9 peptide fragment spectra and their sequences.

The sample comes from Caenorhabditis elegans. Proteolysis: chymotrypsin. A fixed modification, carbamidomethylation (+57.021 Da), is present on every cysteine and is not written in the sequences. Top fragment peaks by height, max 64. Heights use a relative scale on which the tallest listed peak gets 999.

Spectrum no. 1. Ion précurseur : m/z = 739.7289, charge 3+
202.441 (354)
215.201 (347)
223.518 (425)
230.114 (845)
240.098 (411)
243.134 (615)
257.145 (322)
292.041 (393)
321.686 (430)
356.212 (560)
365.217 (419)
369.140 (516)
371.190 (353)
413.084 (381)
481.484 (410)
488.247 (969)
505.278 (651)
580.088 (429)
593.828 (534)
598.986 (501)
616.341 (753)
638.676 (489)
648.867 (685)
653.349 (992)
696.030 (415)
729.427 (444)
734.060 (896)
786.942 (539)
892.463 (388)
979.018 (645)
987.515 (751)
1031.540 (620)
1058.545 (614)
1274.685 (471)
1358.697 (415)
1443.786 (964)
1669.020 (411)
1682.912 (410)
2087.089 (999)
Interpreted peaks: 1031.540 = y8, 488.247 = b4, 616.341 = b5 +K, 729.427 = b6 +L, 365.217 = b6++, 987.515 = b8 +EE, 1058.545 = b9 +A, 593.828 = b10++ +K, 1443.786 = b12 +KE, 979.018 = b16++, 243.134 = y2-H2O, 371.190 = y3-H2O, 356.212 = b6-H2O++, 648.867 = b11-H2O++, 1682.912 = b14-H2O, 734.060 = prec-NH3+++
Proposed sequence: RTTEKLEEAKKEKEQQEI
Chance of being right: 0.90
Other contenders: n/a

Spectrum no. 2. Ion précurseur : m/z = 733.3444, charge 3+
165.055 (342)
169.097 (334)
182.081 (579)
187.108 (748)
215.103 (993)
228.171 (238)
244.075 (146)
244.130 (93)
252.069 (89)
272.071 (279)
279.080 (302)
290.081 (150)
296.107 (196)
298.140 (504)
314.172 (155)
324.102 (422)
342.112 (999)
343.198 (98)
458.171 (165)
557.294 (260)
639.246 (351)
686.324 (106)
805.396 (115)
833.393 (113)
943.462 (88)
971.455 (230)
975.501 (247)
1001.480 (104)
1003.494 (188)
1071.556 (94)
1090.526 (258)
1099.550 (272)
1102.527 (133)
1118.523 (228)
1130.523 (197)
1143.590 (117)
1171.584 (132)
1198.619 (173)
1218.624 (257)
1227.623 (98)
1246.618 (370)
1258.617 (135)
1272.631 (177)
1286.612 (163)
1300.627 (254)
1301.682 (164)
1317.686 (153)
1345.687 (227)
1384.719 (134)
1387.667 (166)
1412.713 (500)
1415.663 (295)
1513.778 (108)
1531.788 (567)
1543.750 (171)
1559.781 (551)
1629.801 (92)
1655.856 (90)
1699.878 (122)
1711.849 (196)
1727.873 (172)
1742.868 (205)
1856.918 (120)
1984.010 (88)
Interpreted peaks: 182.081 = y1 +Y, 342.112 = y2 +C, 639.246 = y5 +PAE, 215.103 = b2 +DV, 314.172 = b3 +V, 557.294 = b5 +KD, 1412.713 = b13, 1559.781 = b14 +F, 1727.873 = b16 +PA, 1856.918 = b17 +E, 324.102 = y2-H2O, 187.108 = a2, 1384.719 = a13, 1531.788 = a14, 1699.878 = a16, 298.140 = internal PAE, 343.198 = internal VKD, 458.171 = internal PAEC
Proposed sequence: DVVKDGLGENRTQFPAECY
Chance of being right: 0.90
Other contenders: n/a

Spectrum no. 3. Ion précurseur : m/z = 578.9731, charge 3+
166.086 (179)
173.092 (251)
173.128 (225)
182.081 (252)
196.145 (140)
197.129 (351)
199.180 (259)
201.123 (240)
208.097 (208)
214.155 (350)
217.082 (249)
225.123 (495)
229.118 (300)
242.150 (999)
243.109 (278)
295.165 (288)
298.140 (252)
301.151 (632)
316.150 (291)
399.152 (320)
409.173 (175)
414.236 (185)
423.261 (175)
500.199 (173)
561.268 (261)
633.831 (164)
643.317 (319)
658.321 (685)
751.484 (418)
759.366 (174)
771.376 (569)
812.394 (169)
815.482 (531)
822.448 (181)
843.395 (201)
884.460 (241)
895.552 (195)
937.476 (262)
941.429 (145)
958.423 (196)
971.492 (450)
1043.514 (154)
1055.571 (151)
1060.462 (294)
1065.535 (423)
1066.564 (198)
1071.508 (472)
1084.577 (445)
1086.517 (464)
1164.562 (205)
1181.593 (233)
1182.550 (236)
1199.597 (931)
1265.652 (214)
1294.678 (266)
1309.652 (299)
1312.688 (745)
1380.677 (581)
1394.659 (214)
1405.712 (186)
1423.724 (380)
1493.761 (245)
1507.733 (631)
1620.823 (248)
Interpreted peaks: 182.081 = y1 +Y, 295.165 = y2 +L, 423.261 = y3 +K, 822.448 = y6 +RNE, 937.476 = y7 +D, 1065.535 = y8 +Q, 1265.652 = y10 +SL, 1380.677 = y11 +D, 1493.761 = y12 +L, 242.150 = b2 +IQ, 225.123 = b2-NH3, 1423.724 = b12-NH3, 214.155 = a2, 298.140 = internal LDS-H2O, 316.150 = internal LDS
Proposed sequence: IQLDSLQDRNEKLY
Chance of being right: 0.99
Other contenders: n/a

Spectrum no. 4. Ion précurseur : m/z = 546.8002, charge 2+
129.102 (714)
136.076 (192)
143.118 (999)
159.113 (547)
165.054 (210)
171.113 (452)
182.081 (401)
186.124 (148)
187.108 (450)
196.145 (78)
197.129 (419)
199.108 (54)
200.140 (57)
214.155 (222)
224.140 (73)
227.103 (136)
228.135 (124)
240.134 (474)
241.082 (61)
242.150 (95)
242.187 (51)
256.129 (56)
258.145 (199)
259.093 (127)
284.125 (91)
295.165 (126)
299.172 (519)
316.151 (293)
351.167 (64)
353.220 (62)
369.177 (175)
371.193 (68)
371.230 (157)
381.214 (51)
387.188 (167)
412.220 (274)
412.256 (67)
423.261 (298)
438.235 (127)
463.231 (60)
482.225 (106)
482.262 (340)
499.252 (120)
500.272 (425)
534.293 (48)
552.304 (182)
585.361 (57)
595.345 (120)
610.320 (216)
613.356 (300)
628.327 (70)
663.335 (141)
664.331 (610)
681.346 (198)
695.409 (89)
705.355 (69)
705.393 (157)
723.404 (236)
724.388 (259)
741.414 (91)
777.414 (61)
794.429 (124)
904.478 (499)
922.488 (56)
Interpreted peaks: 182.081 = y1 +Y, 295.165 = y2 +L, 423.261 = y3 +K, 552.304 = y4 +E, 681.346 = y5 +E, 794.429 = y6 +I, 922.488 = y7 +Q, 171.113 = b2 +AV, 299.172 = b3 +Q, 412.256 = b4 +I, 534.293 = y4-H2O, 663.335 = y5-H2O, 904.478 = y7-H2O, 143.118 = a2, 353.220 = internal EKL-H2O, 369.177 = internal EEK-H2O, 371.193 = internal QIE, 371.230 = internal EKL, 387.188 = internal EEK, 500.272 = internal IEEK, 136.076 = imm(Y)
Proposed sequence: AVQIEEKLY
Chance of being right: 0.99
Other contenders: n/a

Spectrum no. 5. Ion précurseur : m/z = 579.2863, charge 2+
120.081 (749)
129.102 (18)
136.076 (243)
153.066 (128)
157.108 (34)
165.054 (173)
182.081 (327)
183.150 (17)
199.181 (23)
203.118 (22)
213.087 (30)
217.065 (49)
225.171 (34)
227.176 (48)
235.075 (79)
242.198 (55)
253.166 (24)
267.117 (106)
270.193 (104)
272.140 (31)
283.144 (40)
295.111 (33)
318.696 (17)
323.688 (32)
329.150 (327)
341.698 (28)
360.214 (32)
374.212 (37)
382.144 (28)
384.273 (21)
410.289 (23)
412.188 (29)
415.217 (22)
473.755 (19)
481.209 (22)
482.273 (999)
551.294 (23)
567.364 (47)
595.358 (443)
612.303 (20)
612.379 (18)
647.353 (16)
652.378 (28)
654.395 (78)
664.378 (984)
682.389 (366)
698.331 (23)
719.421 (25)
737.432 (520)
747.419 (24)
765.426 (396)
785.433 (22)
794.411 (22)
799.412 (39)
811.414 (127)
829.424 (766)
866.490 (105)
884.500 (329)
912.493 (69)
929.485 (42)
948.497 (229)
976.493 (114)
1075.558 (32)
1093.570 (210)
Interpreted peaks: 182.081 = y1 +Y, 329.150 = y2 +F, 270.193 = b2 +RL, 482.273 = b4 +PD, 595.358 = b5 +I, 682.389 = b6 +S, 341.698 = b6++, 829.424 = b7 +M(+15.99), 415.217 = b7++, 976.493 = b8 +F, 412.188 = y3-CH4SO, 612.303 = y5-CH4SO, 253.166 = b2-NH3, 664.378 = b6-H2O, 765.426 = b7-CH4SO, 811.414 = b7-H2O, 912.493 = b8-CH4SO, 242.198 = a2, 567.364 = a5, 654.395 = a6, 948.497 = a8, 213.087 = internal PD, 217.065 = internal SM(+15.99)-H2O, 235.075 = internal SM(+15.99), 267.117 = internal M(+15.99)F-CO, 295.111 = internal M(+15.99)F, 382.144 = internal SM(+15.99)F, 120.081 = imm(F), 136.076 = imm(Y)
Proposed sequence: RLPDISM(+15.99)FY
Chance of being right: 0.99
Other contenders: n/a

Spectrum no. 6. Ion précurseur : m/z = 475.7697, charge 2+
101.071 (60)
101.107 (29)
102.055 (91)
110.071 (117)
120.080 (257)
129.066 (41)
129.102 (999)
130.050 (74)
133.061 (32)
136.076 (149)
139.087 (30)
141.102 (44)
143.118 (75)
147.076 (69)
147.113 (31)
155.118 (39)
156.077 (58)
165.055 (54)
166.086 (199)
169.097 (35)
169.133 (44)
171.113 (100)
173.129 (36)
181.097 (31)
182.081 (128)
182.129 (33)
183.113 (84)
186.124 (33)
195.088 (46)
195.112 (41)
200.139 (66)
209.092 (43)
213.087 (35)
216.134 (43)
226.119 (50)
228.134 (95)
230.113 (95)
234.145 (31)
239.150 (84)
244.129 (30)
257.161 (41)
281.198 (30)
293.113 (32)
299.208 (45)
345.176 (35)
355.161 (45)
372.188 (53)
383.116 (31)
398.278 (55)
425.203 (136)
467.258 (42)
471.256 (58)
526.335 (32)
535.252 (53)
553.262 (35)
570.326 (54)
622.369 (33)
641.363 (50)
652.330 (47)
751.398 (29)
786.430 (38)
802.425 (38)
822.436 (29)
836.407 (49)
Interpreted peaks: 182.081 = y1 +Y, 425.203 = y3 +KD, 553.262 = y4 +Q, 652.330 = y5 +V, 751.398 = y6 +V, 822.436 = y7 +A, 200.139 = b2 +KA, 299.208 = b3 +V, 398.278 = b4 +V, 526.335 = b5 +Q, 535.252 = y4-H2O, 182.129 = b2-H2O, 183.113 = b2-NH3, 281.198 = b3-H2O, 101.107 = a1, 467.258 = prec-NH3++, 372.188 = internal QKD, 471.256 = internal VQKD, 101.071 = imm(Q), 136.076 = imm(Y)
Proposed sequence: KAVVQKDY
Chance of being right: 0.99
Other contenders: n/a

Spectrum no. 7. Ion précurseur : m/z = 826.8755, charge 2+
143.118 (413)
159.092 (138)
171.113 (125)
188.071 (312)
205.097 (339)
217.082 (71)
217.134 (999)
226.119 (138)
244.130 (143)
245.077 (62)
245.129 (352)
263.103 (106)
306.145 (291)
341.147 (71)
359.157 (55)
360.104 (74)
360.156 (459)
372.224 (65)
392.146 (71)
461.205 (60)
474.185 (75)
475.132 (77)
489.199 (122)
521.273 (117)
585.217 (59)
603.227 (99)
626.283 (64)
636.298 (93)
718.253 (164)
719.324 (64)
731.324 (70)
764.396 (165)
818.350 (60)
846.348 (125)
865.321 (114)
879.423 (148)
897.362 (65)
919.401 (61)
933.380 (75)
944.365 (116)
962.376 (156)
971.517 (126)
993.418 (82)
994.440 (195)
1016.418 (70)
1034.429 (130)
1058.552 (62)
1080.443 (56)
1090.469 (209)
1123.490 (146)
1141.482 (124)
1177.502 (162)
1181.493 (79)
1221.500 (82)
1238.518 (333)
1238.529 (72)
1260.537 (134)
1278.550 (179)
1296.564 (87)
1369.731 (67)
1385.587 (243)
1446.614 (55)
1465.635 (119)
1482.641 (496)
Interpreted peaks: 205.097 = y1 +W, 306.145 = y2 +T, 521.273 = y4 +KS, 636.298 = y5 +D, 764.396 = y6 +K, 879.423 = y7 +D, 994.440 = y8 +D, 1123.490 = y9 +E, 1238.518 = y10 +D, 1385.587 = y11 +F, 1482.641 = y12 +P, 171.113 = b2 +AV, 1221.500 = y10-NH3, 143.118 = a2, 359.157 = internal DDK, 360.104 = internal DED, 360.156 = internal PFD, 372.224 = internal KDK, 392.146 = internal FDE, 474.185 = internal DDKD, 475.132 = internal DEDD, 489.199 = internal PFDE, 159.092 = imm(W)
Proposed sequence: AVPFDEDDKDKSTW
Chance of being right: 0.99
Other contenders: n/a

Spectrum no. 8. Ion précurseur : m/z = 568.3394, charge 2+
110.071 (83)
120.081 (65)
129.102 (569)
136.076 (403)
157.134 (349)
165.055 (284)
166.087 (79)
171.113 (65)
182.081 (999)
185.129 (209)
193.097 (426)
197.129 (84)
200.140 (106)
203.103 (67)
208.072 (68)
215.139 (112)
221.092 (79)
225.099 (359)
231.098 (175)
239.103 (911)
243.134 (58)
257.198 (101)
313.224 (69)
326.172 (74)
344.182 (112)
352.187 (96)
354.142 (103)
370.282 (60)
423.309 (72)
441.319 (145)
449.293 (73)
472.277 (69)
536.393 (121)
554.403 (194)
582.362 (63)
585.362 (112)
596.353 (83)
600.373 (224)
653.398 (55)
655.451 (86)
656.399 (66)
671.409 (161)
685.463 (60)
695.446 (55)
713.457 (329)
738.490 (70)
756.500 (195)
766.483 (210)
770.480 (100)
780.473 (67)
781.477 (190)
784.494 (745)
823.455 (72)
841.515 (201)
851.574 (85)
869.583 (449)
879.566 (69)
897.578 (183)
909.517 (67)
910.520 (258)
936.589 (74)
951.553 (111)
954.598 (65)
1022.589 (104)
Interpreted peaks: 182.081 = y1 +Y, 239.103 = y2 +G, 352.187 = y3 +I, 823.455 = y7, 951.553 = y8 +K, 1022.589 = y9 +A, 185.129 = b2 +LA, 313.224 = b3 +K, 441.319 = b4 +K, 554.403 = b5 +I, 655.451 = b6 +T, 784.494 = b7 +E, 897.578 = b8 +I, 449.293 = b8++, 954.598 = b9 +G, 221.092 = y2-H2O, 423.309 = b4-H2O, 536.393 = b5-H2O, 766.483 = b7-H2O, 879.566 = b8-H2O, 936.589 = b9-H2O, 157.134 = a2, 756.500 = a7, 869.583 = a8, 171.113 = internal IG, 197.129 = internal IT-H2O, 200.140 = internal AK, 203.103 = internal TE-CO, 215.139 = internal IT, 231.098 = internal TE, 243.134 = internal EI, 257.198 = internal KK, 326.172 = internal ITE-H2O, 344.182 = internal ITE, 370.282 = internal KKI, 472.277 = internal KITE, 136.076 = imm(Y)
Proposed sequence: LAKKITEIGY
Chance of being right: 0.99
Other contenders: n/a

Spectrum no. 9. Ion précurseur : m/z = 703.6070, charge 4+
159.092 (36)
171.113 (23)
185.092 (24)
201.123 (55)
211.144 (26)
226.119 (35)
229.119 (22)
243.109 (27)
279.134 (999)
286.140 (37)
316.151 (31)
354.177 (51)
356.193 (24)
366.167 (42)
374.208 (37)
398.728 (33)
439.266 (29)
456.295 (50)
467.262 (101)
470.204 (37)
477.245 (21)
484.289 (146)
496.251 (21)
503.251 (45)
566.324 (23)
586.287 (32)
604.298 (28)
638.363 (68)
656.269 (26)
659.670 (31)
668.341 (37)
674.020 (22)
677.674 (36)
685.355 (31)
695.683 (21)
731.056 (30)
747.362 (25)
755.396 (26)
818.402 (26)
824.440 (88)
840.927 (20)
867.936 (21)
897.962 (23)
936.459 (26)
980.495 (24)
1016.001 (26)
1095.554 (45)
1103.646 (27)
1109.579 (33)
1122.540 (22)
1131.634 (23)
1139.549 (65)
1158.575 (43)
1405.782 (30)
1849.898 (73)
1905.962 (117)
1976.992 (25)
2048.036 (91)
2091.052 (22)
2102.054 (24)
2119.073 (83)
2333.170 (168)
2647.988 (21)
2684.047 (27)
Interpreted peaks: 279.134 = y2 +PY, 366.167 = y3 +S, 484.289 = b5, 638.363 = b7 +PG, 824.440 = b8 +W, 477.245 = b9++ +E, 1139.549 = b11 +AD, 755.396 = b14++ +KNK, 840.927 = b16++ +NG, 1905.962 = b18 +PQ, 1976.992 = b19 +A, 659.670 = b19+++, 2048.036 = b20 +A, 2119.073 = b21 +A, 1109.579 = b22++ +V, 2333.170 = b23 +D, 354.177 = b4-NH3, 467.262 = b5-NH3, 936.459 = b9-NH3, 980.495 = b19-NH3++, 1016.001 = b20-NH3++, 2102.054 = b21-NH3, 1158.575 = b23-NH3++, 456.295 = a5, 171.113 = internal AV, 185.092 = internal SP, 201.123 = internal LS, 211.144 = internal LP, 226.119 = internal PQ, 229.119 = internal DL, 243.109 = internal AGN, 286.140 = internal AVD, 316.151 = internal DLS, 356.193 = internal AGNL, 470.204 = internal PGWE, 656.269 = internal PGWEAD, 159.092 = imm(W)
Proposed sequence: KAGNLPGWEADKNKNGPQAAAVDLSPY
Chance of being right: 0.99
Other contenders: n/a